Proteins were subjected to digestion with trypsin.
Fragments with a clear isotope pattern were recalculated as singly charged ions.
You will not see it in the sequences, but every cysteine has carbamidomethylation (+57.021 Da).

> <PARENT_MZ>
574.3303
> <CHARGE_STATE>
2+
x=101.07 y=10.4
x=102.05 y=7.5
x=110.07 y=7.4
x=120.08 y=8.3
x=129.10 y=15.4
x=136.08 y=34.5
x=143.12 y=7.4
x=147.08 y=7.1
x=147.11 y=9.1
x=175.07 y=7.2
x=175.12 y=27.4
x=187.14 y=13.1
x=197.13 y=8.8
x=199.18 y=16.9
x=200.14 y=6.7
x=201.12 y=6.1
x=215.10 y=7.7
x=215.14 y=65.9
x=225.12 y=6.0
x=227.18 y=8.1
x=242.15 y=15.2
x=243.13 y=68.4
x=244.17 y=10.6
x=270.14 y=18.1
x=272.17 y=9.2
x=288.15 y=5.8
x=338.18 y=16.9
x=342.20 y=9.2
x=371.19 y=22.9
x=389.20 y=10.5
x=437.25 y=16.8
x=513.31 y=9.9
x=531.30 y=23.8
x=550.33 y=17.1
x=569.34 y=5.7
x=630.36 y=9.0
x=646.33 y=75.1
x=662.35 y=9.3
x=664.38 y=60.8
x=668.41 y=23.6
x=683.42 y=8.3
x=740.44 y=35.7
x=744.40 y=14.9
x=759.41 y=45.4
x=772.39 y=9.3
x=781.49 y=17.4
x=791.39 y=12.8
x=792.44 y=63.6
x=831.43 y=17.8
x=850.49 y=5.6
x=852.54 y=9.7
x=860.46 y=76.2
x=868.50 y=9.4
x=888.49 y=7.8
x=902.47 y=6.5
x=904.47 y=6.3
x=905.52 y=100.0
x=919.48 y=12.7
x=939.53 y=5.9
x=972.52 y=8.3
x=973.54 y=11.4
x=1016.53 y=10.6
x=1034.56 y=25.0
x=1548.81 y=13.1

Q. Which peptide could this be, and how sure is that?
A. LELQNLVYR
Probability correct: 0.90

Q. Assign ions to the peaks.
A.
y1 175.12
y2 338.18
y3 437.25
y4 550.33
y5 664.38
y6 792.44
y7 905.52
y8 1034.56
b2 243.13
y7-NH3 888.49
b2-H2O 225.12
a2 215.14
internal LQ 242.15
internal ELQ 371.19
immonium Q 101.07
immonium E 102.05
immonium Y 136.08

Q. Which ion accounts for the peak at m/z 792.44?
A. The peak at m/z 792.44 comes from y6, that is, the last 6 residues (QNLVYR), charge 1+.